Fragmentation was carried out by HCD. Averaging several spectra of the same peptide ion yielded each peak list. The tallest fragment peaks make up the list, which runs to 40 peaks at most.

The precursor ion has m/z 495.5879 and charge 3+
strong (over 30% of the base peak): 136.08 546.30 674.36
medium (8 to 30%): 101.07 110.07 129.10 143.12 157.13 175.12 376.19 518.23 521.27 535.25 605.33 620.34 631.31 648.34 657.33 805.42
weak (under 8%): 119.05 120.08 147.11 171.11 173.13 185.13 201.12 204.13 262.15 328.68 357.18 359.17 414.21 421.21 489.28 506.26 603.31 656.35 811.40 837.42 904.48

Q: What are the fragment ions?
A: [(175.12, "y(1)+ +R"), (262.15, "y(2)+ +S"), (376.19, "y(3)+ +N"), (489.28, "y(4)+ +L"), (546.30, "y(5)+ +G"), (674.36, "y(6)+ +Q"), (837.42, "y(7)+ +Y"), (421.21, "b(3)+ +KYE"), (535.25, "b(4)+ +N"), (648.34, "b(5)+ +I"), (811.40, "b(6)+ +Y"), (359.17, "y(3)-NH3+"), (656.35, "y(6)-H2O+"), (657.33, "y(6)-NH3+"), (328.68, "y(6)-H2O++"), (518.23, "b(4)-NH3+"), (631.31, "b(5)-NH3+"), (620.34, "a(5)+"), (143.12, "int GL-CO"), (171.11, "int GL"), (357.18, "int ENI"), (101.07, "imm Q"), (136.08, "imm Y")]

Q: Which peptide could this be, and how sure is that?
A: KYENIYQGLNSR 0.99

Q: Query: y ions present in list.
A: y1, y2, y3, y4, y5, y6 and y7.

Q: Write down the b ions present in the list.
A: b3, b4, b5 and b6.

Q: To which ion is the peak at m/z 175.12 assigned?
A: The annotation at m/z 175.12 is y(1)+, which stands for the last residue (R), charge 1+.